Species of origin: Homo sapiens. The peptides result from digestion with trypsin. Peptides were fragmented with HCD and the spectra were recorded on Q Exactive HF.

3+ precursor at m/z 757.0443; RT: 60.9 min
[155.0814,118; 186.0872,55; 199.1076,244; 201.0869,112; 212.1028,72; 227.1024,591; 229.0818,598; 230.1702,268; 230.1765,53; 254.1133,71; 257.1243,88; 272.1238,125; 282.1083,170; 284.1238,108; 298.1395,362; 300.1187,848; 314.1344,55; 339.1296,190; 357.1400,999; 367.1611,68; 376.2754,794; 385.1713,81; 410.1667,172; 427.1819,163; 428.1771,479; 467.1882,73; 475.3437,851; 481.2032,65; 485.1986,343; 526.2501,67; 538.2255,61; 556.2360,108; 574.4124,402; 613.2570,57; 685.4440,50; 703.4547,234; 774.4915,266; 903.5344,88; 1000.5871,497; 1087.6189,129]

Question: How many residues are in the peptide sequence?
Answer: Residue count: 23.

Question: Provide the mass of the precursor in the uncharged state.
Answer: 2268.111 Da, obtained as 3 × (m/z − 1.00728).

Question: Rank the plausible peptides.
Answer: [Acetyl]-GEAGAGAGASGGPEASPEAEVVK[TMT6plex] - 0.99

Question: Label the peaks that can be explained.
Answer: internal GP at 155.0814, internal GAG at 186.0872, internal PE-CO at 199.1076, a2 at 201.0869, internal GGP at 212.1028, internal PE at 227.1024, b2 at 229.0818, intact tag at 230.1702, internal AGAG at 257.1243, a3 at 272.1238, b3-H2O at 282.1083, internal GPE at 284.1238, internal PEA at 298.1395, b3 at 300.1187, internal SPE at 314.1344, b4-H2O at 339.1296, b4 at 357.1400, y1 at 376.2754, internal PEAS at 385.1713, b5-H2O at 410.1667, internal PEAE at 427.1819, b5 at 428.1771, b6-H2O at 467.1882, y2 at 475.3437, b6 at 485.1986, internal PEAEV at 526.2501, b7-H2O at 538.2255, b7 at 556.2360, y3 at 574.4124, b8 at 613.2570, y4-H2O at 685.4440, y4 at 703.4547, y5 at 774.4915, y6 at 903.5344, y7 at 1000.5871, y8 at 1087.6189

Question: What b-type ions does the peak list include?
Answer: b2, b3, b4, b5, b6, b7 and b8.